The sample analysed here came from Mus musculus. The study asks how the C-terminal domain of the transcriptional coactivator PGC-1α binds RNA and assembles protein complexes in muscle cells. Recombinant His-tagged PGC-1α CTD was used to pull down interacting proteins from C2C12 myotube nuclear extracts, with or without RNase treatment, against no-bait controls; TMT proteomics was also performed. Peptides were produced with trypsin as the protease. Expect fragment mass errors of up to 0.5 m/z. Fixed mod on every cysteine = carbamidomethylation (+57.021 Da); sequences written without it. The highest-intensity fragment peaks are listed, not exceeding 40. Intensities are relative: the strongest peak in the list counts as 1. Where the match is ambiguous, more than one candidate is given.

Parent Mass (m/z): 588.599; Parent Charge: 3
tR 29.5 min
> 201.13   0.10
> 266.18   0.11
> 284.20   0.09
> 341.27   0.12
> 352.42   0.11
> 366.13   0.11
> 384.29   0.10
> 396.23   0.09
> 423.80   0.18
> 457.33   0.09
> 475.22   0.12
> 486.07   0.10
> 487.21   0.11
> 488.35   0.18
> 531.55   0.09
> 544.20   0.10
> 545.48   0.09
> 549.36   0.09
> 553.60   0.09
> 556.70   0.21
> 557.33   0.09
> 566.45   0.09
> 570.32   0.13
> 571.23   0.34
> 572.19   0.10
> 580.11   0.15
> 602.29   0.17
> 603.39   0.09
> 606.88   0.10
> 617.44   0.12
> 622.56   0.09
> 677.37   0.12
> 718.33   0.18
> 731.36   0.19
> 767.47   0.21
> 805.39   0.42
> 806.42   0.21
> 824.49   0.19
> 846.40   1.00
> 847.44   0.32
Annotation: 284.20 y2; 341.27 y3; 488.35 y4; 617.44 y5; 718.33 y6; 805.39 y7; 487.21 b5; 602.29 b6; 731.36 b7; 846.40 b8; 423.80 b8++; 266.18 y2-H2O; 603.39 b6 M+1; 806.42 y7 M+1; 847.44 b8 M+1
Matches: {"ASRGDDEDISTEFGHK": "almost certain"}
Modifications: none | Theoretical neutral mass: 1762.7758 Da | Share of listed intensity explained: 53% | Backbone bonds with an ion: 10 of 15 | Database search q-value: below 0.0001